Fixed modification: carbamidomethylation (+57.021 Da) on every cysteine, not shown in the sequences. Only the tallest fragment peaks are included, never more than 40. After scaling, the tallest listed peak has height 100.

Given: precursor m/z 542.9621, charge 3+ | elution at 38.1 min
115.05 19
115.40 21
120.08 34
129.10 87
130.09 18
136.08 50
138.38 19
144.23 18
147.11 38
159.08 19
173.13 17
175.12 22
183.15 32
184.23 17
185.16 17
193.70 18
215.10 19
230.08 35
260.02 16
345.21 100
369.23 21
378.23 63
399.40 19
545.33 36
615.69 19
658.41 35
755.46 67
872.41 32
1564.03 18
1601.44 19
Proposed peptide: GGDASIKDGAPLSLPTK
Match confidence: 90%
Modified residues: none
Elemental formula: C70H119N19O25
Mass error: +1.2 ppm
Bond coverage: 7 of 16
Species: Aspergillus brasiliensis
Measured neutral mass: 1625.864 Da
Residues whose order the peaks leave open: A4-A10, S13-L14, P15-T16
Annotated peaks:
y1: 147.11
y3: 345.21
y5: 545.33
y6: 658.41
y7: 755.46
y7²⁺: 378.23
b2: 115.05
b3: 230.08
b10: 872.41
y1-H2O: 129.10
y1-NH3: 130.09
y7-H2O²⁺: 369.23
internal-AS: 159.08

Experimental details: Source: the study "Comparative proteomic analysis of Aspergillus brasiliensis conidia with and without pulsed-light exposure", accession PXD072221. The sample material stems from Aspergillus brasiliensis CBS 101740. Recorded for this sample: strain: CBS 101740; material: conidia; treatment: untreated control; dose: 0 J/cm2. Protease for the digest: trypsin. The experiment used Q Exactive HF as its mass spectrometer.